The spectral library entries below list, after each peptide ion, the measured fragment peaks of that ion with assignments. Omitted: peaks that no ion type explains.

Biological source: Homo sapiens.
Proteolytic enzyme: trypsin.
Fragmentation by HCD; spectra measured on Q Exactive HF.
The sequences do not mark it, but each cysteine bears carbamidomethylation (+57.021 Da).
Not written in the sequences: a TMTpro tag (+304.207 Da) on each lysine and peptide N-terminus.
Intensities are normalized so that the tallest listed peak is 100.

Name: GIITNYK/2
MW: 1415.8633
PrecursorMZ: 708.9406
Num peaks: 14
305.215 76 cleaved tag
362.236 61 b1
447.325 27 a2
451.320 100 y1
475.320 94 b2
588.405 64 b3
614.385 38 y2
689.452 30 b4
728.427 37 y3
803.497 40 b5
829.475 56 y4
938.564 13 a6
942.558 33 y5
966.563 31 b6
Confidence: high, 99%

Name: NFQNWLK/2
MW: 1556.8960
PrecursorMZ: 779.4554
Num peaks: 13
305.215 40 cleaved tag
419.258 39 b1
451.321 100 y1
538.333 13 a2
564.405 38 y2
566.327 19 b2
694.385 24 b3
750.486 18 y3
770.941 10 p-17(2+)
808.430 37 b4
864.527 16 y4
966.510 18 a5
994.507 28 b5
Confidence: high, 99%